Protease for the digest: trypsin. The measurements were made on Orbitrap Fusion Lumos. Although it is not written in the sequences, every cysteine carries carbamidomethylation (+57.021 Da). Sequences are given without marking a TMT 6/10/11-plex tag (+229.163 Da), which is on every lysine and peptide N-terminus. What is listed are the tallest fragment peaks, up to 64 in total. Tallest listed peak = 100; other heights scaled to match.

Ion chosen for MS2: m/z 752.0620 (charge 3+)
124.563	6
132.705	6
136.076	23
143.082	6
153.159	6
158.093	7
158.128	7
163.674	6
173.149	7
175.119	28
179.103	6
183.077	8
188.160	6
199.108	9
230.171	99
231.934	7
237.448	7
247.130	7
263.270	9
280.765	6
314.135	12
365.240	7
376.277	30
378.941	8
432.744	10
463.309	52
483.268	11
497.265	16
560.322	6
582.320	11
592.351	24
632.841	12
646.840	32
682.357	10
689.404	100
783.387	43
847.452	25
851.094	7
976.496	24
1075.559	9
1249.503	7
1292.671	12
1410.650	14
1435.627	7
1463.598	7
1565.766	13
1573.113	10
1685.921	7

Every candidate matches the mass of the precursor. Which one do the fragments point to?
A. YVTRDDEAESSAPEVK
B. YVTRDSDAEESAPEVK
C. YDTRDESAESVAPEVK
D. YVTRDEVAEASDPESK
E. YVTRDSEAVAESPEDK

The answer is D. How many b and y ions match? 2 for A, 2 for B, 1 for C, 12 for D and 2 for E.

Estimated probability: 99%
Marked peaks:
136.076 → Y immonium
230.171 → intact tag
314.135 → int. PES
365.240 → a1
376.277 → y1
432.744 → b5++
463.309 → y2
497.265 → b6++
582.320 → b8++
592.351 → y3
646.840 → b9++
682.357 → b10++
689.404 → y4
783.387 → b12++
847.452 → b5-NH3
976.496 → b6-NH3
1075.559 → b7-NH3
1292.671 → b9
1565.766 → b12